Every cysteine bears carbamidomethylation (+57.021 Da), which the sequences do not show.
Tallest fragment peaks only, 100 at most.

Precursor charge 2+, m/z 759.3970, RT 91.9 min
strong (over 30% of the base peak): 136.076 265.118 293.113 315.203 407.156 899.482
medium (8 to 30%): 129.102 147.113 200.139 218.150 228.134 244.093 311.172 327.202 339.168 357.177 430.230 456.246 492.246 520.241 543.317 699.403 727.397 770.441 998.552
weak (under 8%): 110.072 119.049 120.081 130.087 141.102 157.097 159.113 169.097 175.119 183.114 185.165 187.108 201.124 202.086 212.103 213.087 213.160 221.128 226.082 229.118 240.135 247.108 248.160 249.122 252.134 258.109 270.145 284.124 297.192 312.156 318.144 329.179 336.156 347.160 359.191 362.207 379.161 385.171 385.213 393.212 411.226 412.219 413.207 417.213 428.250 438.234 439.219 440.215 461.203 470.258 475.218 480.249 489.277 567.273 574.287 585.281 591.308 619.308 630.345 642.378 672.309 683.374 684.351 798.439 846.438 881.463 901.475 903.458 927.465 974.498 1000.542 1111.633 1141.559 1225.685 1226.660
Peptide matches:
1. YENLVEAGVIDPAK (confidence 0.99)
Theoretical neutral mass: 1516.7773 Da
Matched intensity: 75%
Bonds covered: 12 of 13
Order not fixed by the main ion series: Y1-E2
Labelled peaks: 147.113: y_1 +K, 218.150: y_2 +A, 315.203: y_3 +P, 430.230: y_4 +D, 543.317: y_5 +I, 642.378: y_6 +V, 699.403: y_7 +G, 770.441: y_8 +A, 899.482: y_9 +E, 998.552: y_10 +V, 1111.633: y_11 +L, 1225.685: y_12 +N, 293.113: b_2 +YE, 407.156: b_3 +N, 520.241: b_4 +L, 619.308: b_5 +V, 129.102: y_1-H2O, 130.087: y_1-NH3, 200.139: y_2-H2O, 201.124: y_2-NH3, 297.192: y_3-H2O, 412.219: y_4-H2O, 413.207: y_4-NH3, 265.118: a_2, 379.161: a_3, 492.246: a_4, 141.102: internal PA-CO, 157.097: internal GV, 169.097: internal PA, 185.165: internal LV-CO, 213.087: internal DP, 213.160: internal LV, 226.082: internal EN-H2O, 228.134: internal NL, 229.118: internal VE, 244.093: internal EN, 258.109: internal EAG, 284.124: internal DPA, 327.202: internal NLV, 339.168: internal ENL-H2O, 357.177: internal ENL, 456.246: internal ENLV, 136.076: immonium Y

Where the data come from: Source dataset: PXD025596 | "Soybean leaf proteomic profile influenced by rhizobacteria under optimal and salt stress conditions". organism=Glycine max. Sample conditions: material: leaf; setting: growth chamber, vermiculite; time: 28 days after planting. The digestion used trypsin. Instrument for these spectra: Q Exactive HF.